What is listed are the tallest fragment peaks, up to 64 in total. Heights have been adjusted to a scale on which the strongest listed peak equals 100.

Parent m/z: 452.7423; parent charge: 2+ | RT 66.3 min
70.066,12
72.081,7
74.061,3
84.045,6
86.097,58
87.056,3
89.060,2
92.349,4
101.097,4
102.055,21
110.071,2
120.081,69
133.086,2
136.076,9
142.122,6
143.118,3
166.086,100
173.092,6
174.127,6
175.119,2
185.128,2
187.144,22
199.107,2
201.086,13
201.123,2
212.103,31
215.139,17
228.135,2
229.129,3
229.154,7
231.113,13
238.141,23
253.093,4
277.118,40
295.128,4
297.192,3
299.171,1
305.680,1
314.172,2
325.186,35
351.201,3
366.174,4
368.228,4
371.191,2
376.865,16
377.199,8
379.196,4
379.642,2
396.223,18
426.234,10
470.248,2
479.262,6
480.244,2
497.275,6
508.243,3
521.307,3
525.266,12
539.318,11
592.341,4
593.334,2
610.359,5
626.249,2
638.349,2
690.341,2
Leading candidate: ITPNLAEF
Confidence in the match: 0.95
Elemental formula: C42H65N9O13; Bonds covered: 5 of 7; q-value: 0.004; Taxon: Homo sapiens; Neutral mass: 903.470 Da; Order not fixed by the main ion series: I1-T2, P3-N4
Matched peaks:
70.066,12 = imm P
72.081,7 = ?
74.061,3 = imm T
84.045,6 = imm E-H2O
86.097,58 = imm L/I
87.056,3 = imm N
89.060,2 = ?
92.349,4 = ?
101.097,4 = ?
102.055,21 = imm E
110.071,2 = ?
120.081,69 = imm F
133.086,2 = ?
136.076,9 = ?
142.122,6 = ?
143.118,3 = ?
166.086,100 = y1
173.092,6 = internal AE-CO
174.127,6 = ?
175.119,2 = ?
185.128,2 = internal LA
187.144,22 = a2
199.107,2 = internal TP
201.086,13 = internal AE
201.123,2 = ?
212.103,31 = internal PN
215.139,17 = b2
228.135,2 = internal NL
229.129,3 = ?
229.154,7 = ?
231.113,13 = ?
238.141,23 = ?
253.093,4 = ?
277.118,40 = y2-H2O
295.128,4 = y2
297.192,3 = ?
299.171,1 = internal NLA
305.680,1 = ?
314.172,2 = internal LAE
325.186,35 = internal PNL
351.201,3 = ?
366.174,4 = ?
368.228,4 = ?
371.191,2 = ?
376.865,16 = ?
377.199,8 = ?
379.196,4 = ?
379.642,2 = ?
396.223,18 = internal PNLA
426.234,10 = b4
470.248,2 = ?
479.262,6 = ?
480.244,2 = ?
497.275,6 = ?
508.243,3 = ?
521.307,3 = b5-H2O
525.266,12 = internal PNLAE
539.318,11 = b5
592.341,4 = b6-H2O
593.334,2 = b6-NH3
610.359,5 = b6
626.249,2 = ?
638.349,2 = ?
690.341,2 = y6

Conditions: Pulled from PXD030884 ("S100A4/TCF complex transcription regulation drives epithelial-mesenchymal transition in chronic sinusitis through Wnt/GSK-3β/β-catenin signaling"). Derived from Homo sapiens. The sample: material: nasal mucosa tissue; clinical group: chronic rhinosinusitis. Proteins were subjected to digestion with trypsin. Acquired on Q Exactive HF with HCD.